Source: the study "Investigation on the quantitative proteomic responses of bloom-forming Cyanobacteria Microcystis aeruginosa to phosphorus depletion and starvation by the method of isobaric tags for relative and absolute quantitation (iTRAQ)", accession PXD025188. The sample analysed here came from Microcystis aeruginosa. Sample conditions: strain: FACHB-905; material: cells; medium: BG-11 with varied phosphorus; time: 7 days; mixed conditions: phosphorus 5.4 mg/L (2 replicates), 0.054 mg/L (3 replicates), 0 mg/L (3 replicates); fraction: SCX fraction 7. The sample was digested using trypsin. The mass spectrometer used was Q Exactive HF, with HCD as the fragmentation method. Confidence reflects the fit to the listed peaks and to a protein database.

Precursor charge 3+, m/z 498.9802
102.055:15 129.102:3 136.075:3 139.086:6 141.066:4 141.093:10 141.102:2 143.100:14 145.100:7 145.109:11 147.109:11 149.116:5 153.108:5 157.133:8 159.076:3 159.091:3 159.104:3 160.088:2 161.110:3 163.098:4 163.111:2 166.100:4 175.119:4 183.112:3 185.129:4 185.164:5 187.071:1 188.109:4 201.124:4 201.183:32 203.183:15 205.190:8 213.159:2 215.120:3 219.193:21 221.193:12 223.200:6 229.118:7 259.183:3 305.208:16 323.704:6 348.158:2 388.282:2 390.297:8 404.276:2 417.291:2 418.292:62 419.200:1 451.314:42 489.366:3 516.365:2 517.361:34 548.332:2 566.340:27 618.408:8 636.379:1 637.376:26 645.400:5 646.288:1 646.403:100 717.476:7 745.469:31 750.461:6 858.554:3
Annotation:
451.31 y1
566.34 y2
637.38 y3
750.46 y4
418.29 b1
517.36 b2
646.40 b3
745.47 b4
858.55 b5
548.33 y2-H2O
390.30 a1
489.37 a2
618.41 a3
717.48 a4
157.13 internal LA-CO
159.08 internal AD-CO
185.13 internal LA
185.16 internal VL-CO
187.07 internal AD
201.12 internal VE-CO
213.16 internal VL
229.12 internal VE
102.06 Imm-E
305.21 cleaved tag
Best hit: [+304.2054]-LVEVLADK[+304.2054] - 99%
Mods: an iTRAQ 8-plex tag on the N-terminus and an iTRAQ 8-plex tag on K8
Error: -6.1 ppm
Intensity explained: 64%
Bond coverage: 7 of 7
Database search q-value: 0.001
Neutral mass: 1493.919 Da